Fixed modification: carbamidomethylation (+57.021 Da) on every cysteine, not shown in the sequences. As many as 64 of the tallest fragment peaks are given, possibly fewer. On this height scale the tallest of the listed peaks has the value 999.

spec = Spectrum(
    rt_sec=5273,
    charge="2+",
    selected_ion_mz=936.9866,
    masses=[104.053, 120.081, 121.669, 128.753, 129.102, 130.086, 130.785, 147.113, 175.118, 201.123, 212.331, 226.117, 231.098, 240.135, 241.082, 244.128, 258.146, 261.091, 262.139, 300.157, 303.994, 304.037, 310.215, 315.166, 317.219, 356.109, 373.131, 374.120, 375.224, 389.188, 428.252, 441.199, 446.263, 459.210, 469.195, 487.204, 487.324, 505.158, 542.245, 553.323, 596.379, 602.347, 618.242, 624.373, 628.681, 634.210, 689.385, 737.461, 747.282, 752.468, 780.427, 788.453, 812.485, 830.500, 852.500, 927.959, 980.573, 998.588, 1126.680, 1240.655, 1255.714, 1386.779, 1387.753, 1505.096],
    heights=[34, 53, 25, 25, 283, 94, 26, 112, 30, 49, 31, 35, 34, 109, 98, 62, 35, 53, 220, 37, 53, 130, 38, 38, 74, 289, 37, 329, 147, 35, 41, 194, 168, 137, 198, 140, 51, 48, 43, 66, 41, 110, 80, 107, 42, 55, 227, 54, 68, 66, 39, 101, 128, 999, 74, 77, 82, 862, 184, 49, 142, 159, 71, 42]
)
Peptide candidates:
* EEDIMEKPIVSGVALDK - 99%
Calculated mass: 1871.9550 Da; Explained intensity: 63%; Bonds covered: 12 of 16; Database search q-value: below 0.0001; Order not fixed by the main ion series: E1-D3, P8-I9, G12-V13
Matched peaks:
m/z 104.05: imm M
m/z 129.10: y1-H2O
m/z 130.09: y1-NH3
m/z 147.11: y1
m/z 231.10: a2
m/z 240.14: int(EK-H2O)
m/z 241.08: b2-H2O
m/z 244.13: y2-H2O
m/z 258.15: int(EK)
m/z 261.09: int(ME)
m/z 262.14: y2
m/z 300.16: int(ALD)
m/z 310.22: int(PIV)
m/z 315.17: int(SGVA)
m/z 356.11: b3-H2O
m/z 374.12: b3
m/z 375.22: y3
m/z 389.19: int(MEK)
m/z 428.25: y4-H2O
m/z 446.26: y4
m/z 459.21: a4
m/z 469.20: b4-H2O
m/z 487.20: b4
m/z 602.35: y6
m/z 618.24: b5
m/z 689.39: y7
m/z 747.28: b6
m/z 788.45: y8
m/z 980.57: y10-H2O
m/z 998.59: y10
m/z 1126.68: y11
m/z 1255.71: y12
m/z 1386.78: y13

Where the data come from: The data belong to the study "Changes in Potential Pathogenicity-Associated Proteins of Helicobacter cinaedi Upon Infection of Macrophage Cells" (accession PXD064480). The biological material was derived from Helicobacter cinaedi CCUG 18818 = ATCC BAA-847. The sample: strain: ATCC BAA-847. The enzyme used for digestion was trypsin. Instrument used: Q Exactive HF.